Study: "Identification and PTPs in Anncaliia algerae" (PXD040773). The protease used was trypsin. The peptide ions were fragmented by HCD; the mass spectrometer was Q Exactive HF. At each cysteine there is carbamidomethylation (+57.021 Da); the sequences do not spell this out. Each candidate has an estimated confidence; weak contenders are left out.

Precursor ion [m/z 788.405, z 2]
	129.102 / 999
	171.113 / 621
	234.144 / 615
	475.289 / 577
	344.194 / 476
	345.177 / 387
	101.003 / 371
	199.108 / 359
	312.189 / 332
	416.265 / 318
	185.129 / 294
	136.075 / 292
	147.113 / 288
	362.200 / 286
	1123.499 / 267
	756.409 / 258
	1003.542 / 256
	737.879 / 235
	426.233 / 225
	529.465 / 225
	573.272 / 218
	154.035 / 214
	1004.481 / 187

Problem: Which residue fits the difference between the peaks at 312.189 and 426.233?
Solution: The residue matching the gap of 114.044 is asparagine (N), residue mass 114.043.

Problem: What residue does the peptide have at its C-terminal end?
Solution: Lysine, i.e. K.

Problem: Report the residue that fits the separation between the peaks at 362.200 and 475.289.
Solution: A gap of 113.089 fits leucine or isoleucine (L/I), residue mass 113.084.

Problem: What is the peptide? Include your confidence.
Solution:
* TPLNM[Oxidation]TENALLQSK, 0.99

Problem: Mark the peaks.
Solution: [(147.113, "y(1)"), (234.144, "y(2)"), (362.200, "y(3)"), (475.289, "y(4)"), (1003.542, "y(9)"), (737.879, "y(13) 2+"), (199.108, "b(2)"), (312.189, "b(3)"), (426.233, "b(4)"), (573.272, "b(5)"), (129.102, "y(1)-H2O"), (344.194, "y(3)-H2O"), (345.177, "y(3)-NH3"), (171.113, "a(2)"), (756.409, "parent-CH4SO 2+"), (185.129, "int. AL")]

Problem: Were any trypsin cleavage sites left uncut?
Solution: No, none.

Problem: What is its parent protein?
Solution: Ribosomal protein S9 (H312_00476, A0A059F4S4), residues 31 to 44.